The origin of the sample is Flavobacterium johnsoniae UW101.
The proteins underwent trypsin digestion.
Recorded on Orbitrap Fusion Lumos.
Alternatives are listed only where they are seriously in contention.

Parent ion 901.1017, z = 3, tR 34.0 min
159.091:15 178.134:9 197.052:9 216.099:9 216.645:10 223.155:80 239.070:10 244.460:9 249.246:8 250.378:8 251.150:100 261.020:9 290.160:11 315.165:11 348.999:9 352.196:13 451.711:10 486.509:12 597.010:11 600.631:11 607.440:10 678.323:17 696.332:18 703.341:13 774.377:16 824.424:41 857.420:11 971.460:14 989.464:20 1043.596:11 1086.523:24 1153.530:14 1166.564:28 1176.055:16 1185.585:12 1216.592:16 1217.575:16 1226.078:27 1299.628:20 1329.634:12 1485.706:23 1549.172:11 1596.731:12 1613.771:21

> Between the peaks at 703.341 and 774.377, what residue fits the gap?
The difference is 71.036, which corresponds to alanine (A), residue mass 71.037.

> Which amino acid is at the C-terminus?
K (lysine).

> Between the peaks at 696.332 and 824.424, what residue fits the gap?
The match is lysine (K): gap 128.092, residue mass 128.095.

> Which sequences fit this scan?
HLTSTYATNVQWNVFDKRDYDK (prob. 99%)

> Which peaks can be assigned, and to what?
696.332: y5, 824.424: y6 +K, 1086.523: y8 +FD, 1185.585: y9 +V, 1299.628: y10 +N, 1485.706: y11 +W, 1613.771: y12 +Q, 1226.078: y20 2+, 251.150: b2 +HL, 352.196: b3 +T, 703.341: b6 +STY, 774.377: b7 +A, 989.464: b9 +TN, 1216.592: b11 +VQ, 678.323: y5-H2O, 1596.731: y12-NH3, 1217.575: y20-NH3 2+, 857.420: b8-H2O, 971.460: b9-H2O, 223.155: a2, 216.099: int(TN), 315.165: int(TNV), 159.091: imm. W